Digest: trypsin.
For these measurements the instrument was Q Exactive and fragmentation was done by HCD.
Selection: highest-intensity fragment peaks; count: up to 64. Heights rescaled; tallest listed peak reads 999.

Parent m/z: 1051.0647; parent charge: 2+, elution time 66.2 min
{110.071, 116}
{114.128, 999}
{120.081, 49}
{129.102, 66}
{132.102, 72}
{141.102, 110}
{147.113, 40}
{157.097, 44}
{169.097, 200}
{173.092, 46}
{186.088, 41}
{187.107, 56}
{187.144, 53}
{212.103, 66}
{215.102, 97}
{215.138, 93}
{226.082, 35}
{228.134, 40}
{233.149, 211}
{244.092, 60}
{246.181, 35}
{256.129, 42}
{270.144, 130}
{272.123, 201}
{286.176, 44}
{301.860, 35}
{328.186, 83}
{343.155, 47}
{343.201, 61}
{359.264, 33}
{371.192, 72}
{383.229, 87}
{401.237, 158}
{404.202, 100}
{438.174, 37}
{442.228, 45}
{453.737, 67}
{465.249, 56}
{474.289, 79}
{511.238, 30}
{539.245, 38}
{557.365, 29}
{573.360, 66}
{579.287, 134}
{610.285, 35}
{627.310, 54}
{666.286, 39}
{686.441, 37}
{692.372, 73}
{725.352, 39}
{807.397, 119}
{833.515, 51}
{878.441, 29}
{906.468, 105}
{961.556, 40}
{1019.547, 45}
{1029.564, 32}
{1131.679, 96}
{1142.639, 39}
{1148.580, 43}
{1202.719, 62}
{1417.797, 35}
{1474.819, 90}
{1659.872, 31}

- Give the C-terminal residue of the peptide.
  K, lysine.

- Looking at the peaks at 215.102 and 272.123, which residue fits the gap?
  Observed 57.021, residue mass 57.021, matched to glycine (G).

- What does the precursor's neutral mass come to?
  That works out to 2100.115 Da: (m/z − 1.00728) × 2.

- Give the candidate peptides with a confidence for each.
  DVGVANAGSQAGLQFIVDLVK (0.99)

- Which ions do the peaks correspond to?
  272.123 [b3], 215.102 [b2], 1131.679 [y10], 1474.819 [y14], 328.186 [internal IVD], 474.289 [y4], 371.192 [b4], 573.360 [y5], 129.102 [y1-H2O], 1202.719 [y11], 187.107 [a2], 627.310 [b7], 833.515 [y7], 120.081 [Imm-F], 442.228 [b5], 961.556 [y8], 228.134 [internal GVA], 147.113 [y1], 539.245 [b6-NH3], 686.441 [y6], 246.181 [y2], 610.285 [b7-NH3], 1417.797 [y13], 359.264 [y3]

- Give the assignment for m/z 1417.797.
  m/z 1417.797 = y13; the last 13 residues (SQAGLQFIVDLVK), charge 1+.

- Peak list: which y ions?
  y1, y2, y3, y4, y5, y6, y7, y8, y10, y11, y13 and y14.

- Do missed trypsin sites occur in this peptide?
  No, none.